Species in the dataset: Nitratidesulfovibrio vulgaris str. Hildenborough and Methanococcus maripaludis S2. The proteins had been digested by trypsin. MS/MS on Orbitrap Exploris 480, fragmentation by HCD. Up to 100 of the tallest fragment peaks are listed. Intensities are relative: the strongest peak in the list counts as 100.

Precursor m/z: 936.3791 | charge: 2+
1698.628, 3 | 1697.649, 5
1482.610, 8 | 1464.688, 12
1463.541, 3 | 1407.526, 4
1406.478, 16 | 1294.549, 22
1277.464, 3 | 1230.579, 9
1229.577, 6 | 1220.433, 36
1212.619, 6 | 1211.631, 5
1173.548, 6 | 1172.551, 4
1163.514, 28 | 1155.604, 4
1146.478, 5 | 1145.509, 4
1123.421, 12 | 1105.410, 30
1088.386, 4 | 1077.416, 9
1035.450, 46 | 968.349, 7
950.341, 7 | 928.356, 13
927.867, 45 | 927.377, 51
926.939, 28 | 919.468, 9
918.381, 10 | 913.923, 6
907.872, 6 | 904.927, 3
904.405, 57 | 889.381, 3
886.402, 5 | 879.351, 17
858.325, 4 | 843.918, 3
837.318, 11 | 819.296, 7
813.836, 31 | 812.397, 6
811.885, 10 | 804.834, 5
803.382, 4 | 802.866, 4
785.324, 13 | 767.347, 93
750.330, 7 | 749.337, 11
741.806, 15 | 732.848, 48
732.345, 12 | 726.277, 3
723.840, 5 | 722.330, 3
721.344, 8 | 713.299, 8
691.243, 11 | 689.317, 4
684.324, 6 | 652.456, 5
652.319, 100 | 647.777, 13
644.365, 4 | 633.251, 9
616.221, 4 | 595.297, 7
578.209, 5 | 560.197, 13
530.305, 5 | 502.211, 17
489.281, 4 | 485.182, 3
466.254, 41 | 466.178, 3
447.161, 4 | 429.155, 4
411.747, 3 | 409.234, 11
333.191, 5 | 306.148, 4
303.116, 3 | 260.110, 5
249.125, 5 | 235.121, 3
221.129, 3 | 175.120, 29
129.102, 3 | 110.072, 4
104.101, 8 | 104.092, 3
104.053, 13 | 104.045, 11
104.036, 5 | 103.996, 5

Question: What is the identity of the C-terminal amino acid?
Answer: R (arginine).

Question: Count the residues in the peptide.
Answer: It has 18 residues.

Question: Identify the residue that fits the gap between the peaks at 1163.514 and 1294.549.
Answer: They sit 131.035 apart, and that matches methionine (M) (residue mass 131.040).

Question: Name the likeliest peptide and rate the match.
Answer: GGMGSGMMQMHDGEGPHR - very strong

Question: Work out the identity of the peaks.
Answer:
- y1, 175.120
- y3, 409.234
- y4, 466.254
- y5, 595.297
- y6, 652.319
- y7, 767.347
- y8, 904.405
- y9, 1035.450
- y10, 1163.514
- y11, 1294.549
- y11²⁺, 647.777
- y12²⁺, 713.299
- y13, 1482.610
- y13²⁺, 741.806
- y14²⁺, 785.324
- y15²⁺, 813.836
- y16²⁺, 879.351
- y17²⁺, 907.872
- b4, 303.116
- b7, 578.209
- b9, 837.318
- b10, 968.349
- b11, 1105.410
- b12, 1220.433
- b13, 1277.464
- b17, 1697.649
- y7-H2O, 749.337
- y8-H2O, 886.402
- y10-NH3, 1146.478
- y15-H2O²⁺, 804.834
- b6-H2O, 429.155
- b7-H2O, 560.197
- b8-H2O, 691.243
- b9-H2O, 819.296
- b10-H2O, 950.341
- b11-NH3, 1088.386
- a11, 1077.416
- parent-H2O²⁺, 927.377
- parent-NH3²⁺, 927.867
- internal PH, 235.121
- internal MQ, 260.110
- imm. M, 104.053
- imm. H, 110.072

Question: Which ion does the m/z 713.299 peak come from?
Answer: mz=713.299; ion=y12²⁺; description=the last 12 residues (MMQMHDGEGPHR), charge 2+